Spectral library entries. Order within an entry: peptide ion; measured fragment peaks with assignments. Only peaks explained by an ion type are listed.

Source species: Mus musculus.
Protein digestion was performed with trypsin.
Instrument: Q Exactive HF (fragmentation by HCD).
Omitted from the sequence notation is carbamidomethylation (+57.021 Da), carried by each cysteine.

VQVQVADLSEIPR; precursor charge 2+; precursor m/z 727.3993
<pre>
228.13=100.0 <b2>
900.48=45.1 <y8>
999.54=38.6 <y9>
1226.67=31.5 <y11>
175.12=30.5 <y1>
1127.60=29.9 <y10>
272.17=24.8 <y2>
211.11=21.9 <b2-NH3>
714.41=19.2 <y6>
327.20=14.3 <b3>
200.14=9.7 <a2>
829.44=8.9 <y7>
455.26=8.1 <b4>
385.25=6.9 <y3>
601.33=5.8 <y5>
</pre>
Reliability: firm, 99%

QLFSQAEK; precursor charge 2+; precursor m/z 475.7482
<pre>
120.08=100.0 <imm F>
129.10=67.9 <y1-H2O>
604.31=63.7 <b5>
147.11=58.5 <y1>
130.09=37.8 <y1-NH3>
562.28=36.0 <y5>
258.14=35.2 <y2-H2O>
709.35=27.4 <y6>
214.15=19.6 <a2>
347.19=16.1 <y3>
224.14=15.2 <b2-H2O>
276.15=10.3 <y2>
586.30=10.0 <b5-H2O>
466.74=8.9 <parent-H2O 2+>
657.33=7.8 <b6-H2O>
434.20=3.8 <int FSQA>
371.20=3.4 <b3-H2O>
</pre>
Reliability: firm, 99%

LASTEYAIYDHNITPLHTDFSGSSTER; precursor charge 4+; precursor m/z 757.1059
<pre>
157.13=100.0 <a2>
185.13=67.6 <b2>
1086.47=51.1 <y10>
136.08=29.9 <imm Y>
985.42=28.9 <y9>
870.39=27.9 <y8>
1433.66=26.6 <y13>
175.12=24.6 <y1>
300.12=24.2 <int STE-H2O>
171.08=23.2 <int ST-H2O>
723.33=21.2 <y7>
717.33=18.4 <y13 2+>
612.27=18.2 <y11 2+>
1223.52=15.8 <y11>
1089.49=14.4 <y19 2+ isotope>
318.13=13.6 <int STE>
636.29=13.1 <y6>
603.26=12.2 <y11-H2O 2+>
189.09=12.0 <int ST>
1534.70=11.3 <y14>
1007.46=9.7 <y18 2+>
235.11=9.4 <int YA>
1088.99=9.2 <y19 2+>
161.09=9.0 <int ST-CO>
231.10=8.2 <int TE>
842.07=8.1 <y22 3+>
120.08=8.1 <imm F>
767.86=8.1 <y14 2+>
272.16=7.9 <b3>
726.32=7.9 <y19 3+>
949.95=7.9 <y17 2+>
159.08=7.9 <int AS>
364.15=7.8 <int EYA>
881.41=7.7 <y16 2+>
394.16=7.6 <int TEY>
254.15=7.2 <b3-H2O>
265.12=6.9 <int EY-CO>
1145.55=6.9 <y20 2+>
481.19=6.8 <int STEY>
1181.06=6.7 <y21 2+>
389.16=6.7 <int ASTE>
207.11=6.3 <int YA-CO>
764.35=6.1 <y20 3+ isotope>
367.14=6.0 <int DHN>
239.11=5.9 <int HT>
530.20=3.8 <int YDHN>
1302.60=3.8 <b24-NH3 2+>
252.11=3.8 <int HN>
346.14=3.7 <int EYA-H2O>
203.10=3.6 <int TE-CO>
293.11=3.6 <int EY>
579.28=3.5 <y5>
764.02=3.5 <y20 3+>
</pre>
Reliability: firm, 99%

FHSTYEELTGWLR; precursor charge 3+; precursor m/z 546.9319
<pre>
159.09=100.0 <imm W>
632.35=89.6 <y5>
531.31=76.4 <y4>
175.12=64.6 <y1>
136.08=63.1 <imm Y>
285.13=56.8 <b2>
120.08=50.5 <imm F>
288.20=47.0 <y2>
894.36=24.7 <b7>
474.29=22.2 <y3>
765.31=18.8 <b6>
745.43=16.0 <y6>
271.18=13.8 <y2-NH3>
636.28=13.3 <b5>
455.20=12.0 <b4-H2O>
158.09=11.7 <y1-NH3>
257.14=11.2 <a2>
372.16=11.1 <b3>
473.21=9.1 <b4>
747.30=9.0 <b6-H2O>
874.47=5.5 <y7>
608.28=5.2 <a5>
856.46=5.1 <y7-H2O>
</pre>
Reliability: firm, 99%

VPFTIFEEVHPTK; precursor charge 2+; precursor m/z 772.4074
<pre>
345.21=100.0 <y3>
986.49=77.4 <y8>
217.13=77.2 <int PF-CO>
197.13=72.4 <b2>
245.13=60.6 <int PF>
346.17=60.0 <int PFT>
169.13=58.3 <a2>
120.08=54.2 <imm F>
1200.62=46.2 <y10>
328.16=44.5 <int PFT-H2O>
147.11=31.3 <y1>
1347.69=31.1 <y11>
482.27=28.7 <y4>
235.12=28.4 <int HP>
1099.57=27.0 <y9>
839.42=26.0 <y7>
344.20=25.4 <b3>
129.10=24.7 <y1-H2O>
427.23=23.8 <b4-H2O>
464.26=23.5 <y4-H2O>
445.24=21.3 <b4>
248.16=17.1 <y2>
130.09=15.8 <y1-NH3>
187.14=14.4 <int TI-CO>
710.38=14.1 <y6>
327.20=12.8 <y3-H2O>
722.87=12.2 <y12 2+>
459.26=12.2 <int PFTI>
199.11=12.1 <int PT>
581.34=10.6 <y5>
171.11=10.2 <int PT-CO>
249.12=9.9 <int FT>
963.48=9.4 <b8>
713.87=9.0 <y12-H2O 2+>
495.22=8.3 <int EEVH>
215.14=8.0 <int TI>
505.22=5.5 <int FEEV>
366.18=4.2 <int EVH>
1182.62=4.1 <y10-H2O>
221.13=3.8 <int FT-CO>
540.32=3.8 <b5-H2O>
945.46=3.8 <b8-H2O>
406.16=3.7 <int FEE>
231.11=3.7 <int FT-H2O>
1444.74=3.6 <y12>
821.41=3.5 <y7-H2O>
</pre>
Reliability: firm, 99%

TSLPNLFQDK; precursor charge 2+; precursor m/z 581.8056
<pre>
861.44=100.0 <y7>
129.10=54.1 <y1-H2O>
120.08=52.3 <imm F>
189.09=39.1 <b2>
147.11=35.1 <y1>
325.19=34.3 <int LPN>
431.22=33.8 <y7 2+>
171.08=32.8 <b2-H2O>
161.09=30.9 <a2>
284.16=30.2 <b3-H2O>
537.26=30.1 <y4>
764.39=22.7 <y6>
650.35=20.1 <y5>
130.09=19.6 <y1-NH3>
390.20=16.3 <y3>
373.17=13.1 <y3-NH3>
715.34=12.9 <int PNLFQD>
262.14=12.2 <y2>
472.25=9.8 <int PNLF>
600.31=9.4 <int PNLFQ>
372.19=5.5 <y3-H2O>
391.16=3.3 <int FQD>
</pre>
Reliability: firm, 99%